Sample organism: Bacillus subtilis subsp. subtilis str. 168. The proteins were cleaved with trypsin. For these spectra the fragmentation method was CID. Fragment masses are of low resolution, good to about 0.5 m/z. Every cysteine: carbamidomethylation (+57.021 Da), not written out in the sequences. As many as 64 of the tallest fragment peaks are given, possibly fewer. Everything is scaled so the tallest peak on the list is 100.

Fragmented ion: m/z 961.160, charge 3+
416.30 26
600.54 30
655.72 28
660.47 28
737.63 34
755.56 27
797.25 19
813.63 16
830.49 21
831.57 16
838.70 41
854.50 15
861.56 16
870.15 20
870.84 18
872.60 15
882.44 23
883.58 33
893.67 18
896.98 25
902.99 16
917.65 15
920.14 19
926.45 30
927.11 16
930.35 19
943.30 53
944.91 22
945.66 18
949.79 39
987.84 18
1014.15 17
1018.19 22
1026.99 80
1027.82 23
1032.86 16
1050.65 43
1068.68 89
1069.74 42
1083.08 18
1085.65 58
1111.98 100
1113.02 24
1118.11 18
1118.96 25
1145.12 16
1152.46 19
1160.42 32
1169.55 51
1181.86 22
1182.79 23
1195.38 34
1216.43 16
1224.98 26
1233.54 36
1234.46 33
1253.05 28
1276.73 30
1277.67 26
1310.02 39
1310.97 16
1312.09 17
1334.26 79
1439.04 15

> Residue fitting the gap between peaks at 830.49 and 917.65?
The gap comes to 87.16. The residue that fits is serine (S), residue mass 87.03.

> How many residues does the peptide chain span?
It has 27 residues.

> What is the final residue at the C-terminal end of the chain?
Arginine, R.

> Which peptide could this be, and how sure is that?
SKNSQDGISLIQTAEGALTETHAILQR
How sure: 0.99

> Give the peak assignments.
1111.98	y21++
1068.68	y9
1026.99	y19++
1169.55	y22++
1069.74	y9 isotope
838.70	y7
1310.02	y12
1233.54	y23++
737.63	y6
926.45	y17++ or y26-H2O+++
600.54	y5
1276.73	y24++
655.72	y12++
1253.05	y11
660.47	b6
755.56	y14++
416.30	y3
1181.86	y10
830.49	b8
870.15	y16++
797.25	y15-H2O++
813.63	b8-NH3
1310.97	y12 isotope
1439.04	y13
917.65	b9